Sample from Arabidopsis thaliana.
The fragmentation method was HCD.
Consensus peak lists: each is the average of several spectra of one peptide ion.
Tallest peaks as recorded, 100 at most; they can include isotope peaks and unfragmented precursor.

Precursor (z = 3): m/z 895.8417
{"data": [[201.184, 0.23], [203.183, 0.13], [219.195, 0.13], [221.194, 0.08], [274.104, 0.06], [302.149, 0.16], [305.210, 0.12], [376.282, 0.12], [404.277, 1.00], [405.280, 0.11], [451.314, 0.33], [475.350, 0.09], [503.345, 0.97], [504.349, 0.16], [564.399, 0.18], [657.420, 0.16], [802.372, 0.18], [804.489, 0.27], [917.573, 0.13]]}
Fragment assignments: y1+ +K(itraq8) 451.314 | y2+ +L 564.399 | b1+ +(itraq8)-V 404.277 | b2+ +V 503.345 | b4+ +PG 657.420 | b5+ +F 804.489 | b6+ +L 917.573 | a1+ 376.282 | a2+ 475.350 | int. SAD 274.104 | int. PGF 302.149 | cleaved tag 305.210 | b1+ 13C 405.280 | b2+ 13C 504.349
Plausible peptides:
1) (itraq8)-VVPGFLGGSADLASSNMTLLK(itraq8)	high
Theoretical neutral mass: 2684.5032 Da | Share of listed intensity explained: 84% | Backbone bonds with an ion: 7 of 20 | Protein match: Transketolase-1, chloroplastic (TKL-1, Q8RWV0) | Position in protein: 447-467 | Organism: Arabidopsis thaliana | Order not fixed by the main ion series: P3-G4, G7-L19